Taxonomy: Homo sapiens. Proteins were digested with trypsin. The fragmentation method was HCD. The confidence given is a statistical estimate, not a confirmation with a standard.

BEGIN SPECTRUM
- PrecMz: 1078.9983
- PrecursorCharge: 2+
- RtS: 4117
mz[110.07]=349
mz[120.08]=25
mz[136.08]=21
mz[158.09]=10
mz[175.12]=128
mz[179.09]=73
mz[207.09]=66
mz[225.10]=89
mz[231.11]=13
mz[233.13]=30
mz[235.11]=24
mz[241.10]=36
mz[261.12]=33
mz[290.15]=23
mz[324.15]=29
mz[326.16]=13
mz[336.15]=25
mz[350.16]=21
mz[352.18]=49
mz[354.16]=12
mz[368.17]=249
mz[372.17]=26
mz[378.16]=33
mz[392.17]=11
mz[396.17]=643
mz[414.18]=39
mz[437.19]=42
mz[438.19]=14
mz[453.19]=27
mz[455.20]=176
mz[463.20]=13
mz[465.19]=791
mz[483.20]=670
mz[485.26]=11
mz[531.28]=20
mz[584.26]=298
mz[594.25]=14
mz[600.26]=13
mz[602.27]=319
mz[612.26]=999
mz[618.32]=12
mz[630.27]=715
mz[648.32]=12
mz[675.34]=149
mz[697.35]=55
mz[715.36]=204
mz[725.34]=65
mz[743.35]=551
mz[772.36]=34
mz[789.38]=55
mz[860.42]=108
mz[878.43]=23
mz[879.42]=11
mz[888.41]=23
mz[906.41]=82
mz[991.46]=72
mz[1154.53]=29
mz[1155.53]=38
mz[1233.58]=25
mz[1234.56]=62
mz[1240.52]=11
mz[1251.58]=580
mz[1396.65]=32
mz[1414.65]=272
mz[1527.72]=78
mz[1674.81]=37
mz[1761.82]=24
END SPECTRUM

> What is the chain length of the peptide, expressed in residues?
18 residues long.

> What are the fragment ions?
ion	m/z
y1	175.12
y2	290.15
y4	531.28
y5	618.32
y6	675.34
y7	789.38
y8	860.42
y9	991.46
y10	1154.53
y11	1251.58
y12	1414.65
y13	1527.72
y14	1674.81
y15	1761.82
b3	396.17
b4	483.20
b5	630.27
b6	743.35
b7	906.41
y1-NH3	158.09
y7-NH3	772.36
y11-H2O	1233.58
y11-NH3	1234.56
y12-H2O	1396.65
b2-H2O	241.10
b3-H2O	378.16
b4-H2O	465.19
b5-H2O	612.26
b6-H2O	725.34
b7-H2O	888.41
a2	231.11
a3	368.17
a4	455.20
a5	602.27
a6	715.36
a7	878.43
internal HS-H2O	207.09
internal HS	225.10
internal YP-CO	233.13
internal SF	235.11
internal YP	261.12
internal FHS-H2O	354.16
internal FHS	372.17
internal PYM	392.17
internal PYMA	463.20
immonium H	110.07
immonium F	120.08
immonium Y	136.08
y10 iso1	1155.53

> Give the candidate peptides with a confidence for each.
(-17.03)-QFHSFIYPYMANGSLQDR, 0.99

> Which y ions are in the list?
y1, y2, y4, y5, y6, y7, y8, y9, y10, y11, y12, y13, y14 and y15.

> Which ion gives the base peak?
Ion: b5-H2O. m/z: 612.26. Corresponds to the first 5 residues (QFHSF), charge 1+ after loss of water.